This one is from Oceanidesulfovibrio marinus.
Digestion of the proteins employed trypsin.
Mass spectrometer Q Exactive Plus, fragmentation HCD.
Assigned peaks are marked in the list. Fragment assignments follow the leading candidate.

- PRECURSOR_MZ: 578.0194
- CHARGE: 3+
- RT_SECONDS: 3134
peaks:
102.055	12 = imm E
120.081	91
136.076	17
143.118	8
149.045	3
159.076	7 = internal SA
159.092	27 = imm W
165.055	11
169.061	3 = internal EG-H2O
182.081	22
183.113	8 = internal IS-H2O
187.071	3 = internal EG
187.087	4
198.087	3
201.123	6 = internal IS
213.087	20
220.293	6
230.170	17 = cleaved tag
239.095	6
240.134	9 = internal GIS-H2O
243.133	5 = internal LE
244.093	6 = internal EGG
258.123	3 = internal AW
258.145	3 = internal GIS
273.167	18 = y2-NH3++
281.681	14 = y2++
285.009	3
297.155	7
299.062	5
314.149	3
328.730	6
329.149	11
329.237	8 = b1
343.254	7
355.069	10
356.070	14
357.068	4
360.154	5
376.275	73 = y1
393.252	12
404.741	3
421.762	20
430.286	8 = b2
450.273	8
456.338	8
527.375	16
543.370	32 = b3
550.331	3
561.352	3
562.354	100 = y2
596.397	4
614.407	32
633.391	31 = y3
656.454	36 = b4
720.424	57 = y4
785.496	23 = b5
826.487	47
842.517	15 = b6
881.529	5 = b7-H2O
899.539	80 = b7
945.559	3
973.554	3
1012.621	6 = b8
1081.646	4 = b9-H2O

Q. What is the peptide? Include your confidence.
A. (+229.16)-VTILEGGISAWK(+229.16)
Certainty: firm
Also possible: -

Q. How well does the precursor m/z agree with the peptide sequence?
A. Calculation gives m/z 578.0185, hence an error of +1.6 ppm.

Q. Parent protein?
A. Rhodanese-like domain-containing protein (DQK91_14105, A0A6P1ZFZ2), residues 119 to 130.

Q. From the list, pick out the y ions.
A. y1, y2, y3 and y4.

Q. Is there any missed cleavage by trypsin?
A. No missed cleavages.